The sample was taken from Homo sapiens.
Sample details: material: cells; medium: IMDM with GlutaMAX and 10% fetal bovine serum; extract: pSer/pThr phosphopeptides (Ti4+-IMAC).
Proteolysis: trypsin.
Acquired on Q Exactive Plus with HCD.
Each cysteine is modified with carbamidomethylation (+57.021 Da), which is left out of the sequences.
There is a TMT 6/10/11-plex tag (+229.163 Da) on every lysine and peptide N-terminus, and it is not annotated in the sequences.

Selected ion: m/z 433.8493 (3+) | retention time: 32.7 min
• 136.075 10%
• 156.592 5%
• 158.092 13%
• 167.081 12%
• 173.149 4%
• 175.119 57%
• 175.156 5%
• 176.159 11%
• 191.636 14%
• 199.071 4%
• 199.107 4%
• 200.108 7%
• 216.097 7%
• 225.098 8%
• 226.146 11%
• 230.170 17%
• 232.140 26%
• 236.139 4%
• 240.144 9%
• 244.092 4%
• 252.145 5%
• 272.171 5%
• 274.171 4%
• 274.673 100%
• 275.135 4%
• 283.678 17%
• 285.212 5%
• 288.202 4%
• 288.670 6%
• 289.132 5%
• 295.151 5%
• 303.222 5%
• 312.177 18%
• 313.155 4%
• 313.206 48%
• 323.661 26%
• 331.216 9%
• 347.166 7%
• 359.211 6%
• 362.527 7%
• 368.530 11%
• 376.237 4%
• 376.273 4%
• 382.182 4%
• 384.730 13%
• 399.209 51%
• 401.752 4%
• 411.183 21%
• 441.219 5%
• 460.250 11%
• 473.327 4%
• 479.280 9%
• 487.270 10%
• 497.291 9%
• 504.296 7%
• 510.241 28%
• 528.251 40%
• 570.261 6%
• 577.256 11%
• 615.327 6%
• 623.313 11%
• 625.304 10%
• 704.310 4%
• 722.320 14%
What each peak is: 156.592 -> y(2)++; 158.092 -> y(1)-NH3+; 175.119 -> y(1)+; 200.108 -> y(3)++; 230.170 -> whole tag; 295.151 -> y(2)-NH3+; 312.177 -> y(2)+; 313.155 -> y(5)++; 382.182 -> y(3)-NH3+; 399.209 -> y(3)+; 411.183 -> b(1)+; 510.241 -> y(4)-H2O+; 528.251 -> y(4)+; 577.256 -> b(3)-H3PO4+; 625.304 -> y(5)+
Suggested sequence: T(ph)PS(ph)PESHR
Match confidence: 0.99
Share of listed intensity explained: 35%; Bond coverage: 6 of 7; Protein: Microtubule-associated protein 1S (MAP1S, Q66K74); Protein's organism: Homo sapiens